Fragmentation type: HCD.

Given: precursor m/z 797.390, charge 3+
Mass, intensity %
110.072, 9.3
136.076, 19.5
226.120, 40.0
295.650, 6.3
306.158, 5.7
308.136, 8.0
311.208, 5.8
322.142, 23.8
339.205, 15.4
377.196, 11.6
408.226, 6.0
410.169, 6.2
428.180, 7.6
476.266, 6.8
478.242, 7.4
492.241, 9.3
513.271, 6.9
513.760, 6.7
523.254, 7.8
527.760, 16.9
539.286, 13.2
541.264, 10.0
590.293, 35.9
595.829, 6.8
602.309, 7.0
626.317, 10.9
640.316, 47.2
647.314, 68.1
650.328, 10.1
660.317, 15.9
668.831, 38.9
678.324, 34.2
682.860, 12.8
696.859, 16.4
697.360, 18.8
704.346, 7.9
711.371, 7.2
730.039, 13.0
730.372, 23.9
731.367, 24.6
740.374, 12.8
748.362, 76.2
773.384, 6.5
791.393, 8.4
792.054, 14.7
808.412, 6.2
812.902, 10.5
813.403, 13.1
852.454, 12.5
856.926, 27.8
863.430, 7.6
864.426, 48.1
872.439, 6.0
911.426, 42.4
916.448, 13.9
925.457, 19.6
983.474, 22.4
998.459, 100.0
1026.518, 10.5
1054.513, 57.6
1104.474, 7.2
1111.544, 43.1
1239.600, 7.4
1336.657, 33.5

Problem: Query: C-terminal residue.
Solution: Arginine [R].

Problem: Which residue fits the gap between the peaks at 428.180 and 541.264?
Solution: Gap: 113.084 | Match: leucine or isoleucine (L/I) | Residue mass: 113.084

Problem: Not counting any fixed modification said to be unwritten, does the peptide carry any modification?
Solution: No.

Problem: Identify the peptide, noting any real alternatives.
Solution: SDGPALHPAHAPQISYTGPSSSGR - 0.99

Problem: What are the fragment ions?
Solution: 590.293 is y6; 295.650 is y6++; 647.314 is y7 +G; 748.362 is y8 +T; 911.426 is y9 +Y; 998.459 is y10 +S; 1111.544 is y11 +I; 1239.600 is y12 +Q; 1336.657 is y13 +P; 668.831 is y13++; 704.346 is y14++ +A; 856.926 is y17++ +PAH; 925.457 is y18++ +H; 730.039 is y22+++; 428.180 is b5; 541.264 is b6 +L; 678.324 is b7 +H; 983.474 is b10 +PAH; 492.241 is b10++; 1054.513 is b11 +A; 527.760 is b11++; 640.316 is b13++ +PQ; 696.859 is b14++ +I; 740.374 is b15++ +S; 872.439 is b17++ +YT; 916.448 is y18-H2O++; 410.169 is b5-H2O; 523.254 is b6-H2O; 660.317 is b7-H2O; 731.367 is b15-H2O++; 812.902 is b16-H2O++; 863.430 is b17-H2O++; 513.271 is a6; 650.328 is a7; 1026.518 is a11; 791.393 is parent-H2O+++; 226.120 is int(PQ); 306.158 is int(HPA); 322.142 is int(YTG); 339.205 is int(PQI); 377.196 is int(PAHA); 602.309 is int(PAHAPQ); 110.072 is imm H; 136.076 is imm Y; 697.360 is b14++ isotope; 730.372 is y22+++ isotope; 813.403 is b16-H2O++ isotope